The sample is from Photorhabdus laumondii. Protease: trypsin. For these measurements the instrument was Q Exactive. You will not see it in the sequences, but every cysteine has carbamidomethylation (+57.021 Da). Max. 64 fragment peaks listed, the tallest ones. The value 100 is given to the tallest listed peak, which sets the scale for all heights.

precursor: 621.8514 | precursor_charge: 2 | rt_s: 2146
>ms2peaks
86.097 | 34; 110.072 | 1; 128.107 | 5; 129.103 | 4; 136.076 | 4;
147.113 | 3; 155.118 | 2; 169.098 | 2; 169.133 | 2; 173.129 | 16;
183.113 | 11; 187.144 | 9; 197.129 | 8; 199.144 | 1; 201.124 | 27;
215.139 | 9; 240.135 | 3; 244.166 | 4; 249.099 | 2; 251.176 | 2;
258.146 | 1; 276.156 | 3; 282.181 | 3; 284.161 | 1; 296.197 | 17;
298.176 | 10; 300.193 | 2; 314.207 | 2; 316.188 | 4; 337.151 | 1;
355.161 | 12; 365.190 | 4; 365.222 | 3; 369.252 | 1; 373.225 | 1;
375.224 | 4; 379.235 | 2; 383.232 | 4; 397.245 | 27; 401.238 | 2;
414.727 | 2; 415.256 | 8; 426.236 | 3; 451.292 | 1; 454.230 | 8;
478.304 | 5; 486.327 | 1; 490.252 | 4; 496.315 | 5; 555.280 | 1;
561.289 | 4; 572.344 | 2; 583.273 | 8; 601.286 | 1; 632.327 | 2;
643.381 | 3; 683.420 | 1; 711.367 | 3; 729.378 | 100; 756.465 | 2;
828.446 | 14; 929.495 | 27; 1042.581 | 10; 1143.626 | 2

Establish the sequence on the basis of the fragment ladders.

The uncharged mass of the precursor at m/z 621.8514 (2+) is 1241.688 Da.

Take water plus a proton (19.018) as the start and read the y series from the C-terminus:
y1 147.113: +128.095 = K
y2 276.156: +129.043 = E
y3 375.224: +99.068 = V
y4 490.252: +115.028 = D
y5 561.289: +71.037 = A
y6 632.327: +71.038 = A
y7 729.378: +97.051 = P
y8 828.446: +99.068 = V
y9 929.495: +101.049 = T
y10 1042.581: +113.086 = L/I
y11 1143.626: +101.045 = T
From the final y ion to the full peptide (MH+): 99.07 = V

b series, reading in from the N-terminus, initial value a proton (1.007):
b2 201.124: +200.117 = possibly L/I + S, or T + V (order not shown)
b3 314.207: +113.083 = L/I
b4 415.256: +101.049 = T

The match is the peptide VTITVPAADVEK. Its calculated mass is 1241.687 Da. These steps cannot tell L from I.

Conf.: confident
Fragment annotation: 86.097 is imm. L/I, 129.103 is y1-H2O, 147.113 is y1, 169.098 is int PA, 169.133 is int VP-CO, 173.129 is a2, 183.113 is b2-H2O, 187.144 is int TI-CO, 197.129 is int VP, 201.124 is b2, 215.139 is int TI, 240.135 is int PAA, 258.146 is y2-H2O, 276.156 is y2, 296.197 is b3-H2O, 298.176 is int TVP, 314.207 is b3, 316.188 is int TIT, 355.161 is int PAAD, 365.190 is y7 2+, 375.224 is y3, 397.245 is b4-H2O, 414.727 is y8 2+, 415.256 is b4, 454.230 is int PAADV, 490.252 is y4, 496.315 is b5-H2O, 561.289 is y5, 583.273 is int PAADVE, 632.327 is y6, 711.367 is y7-H2O, 729.378 is y7, 828.446 is y8, 929.495 is y9, 1042.581 is y10, 1143.626 is y11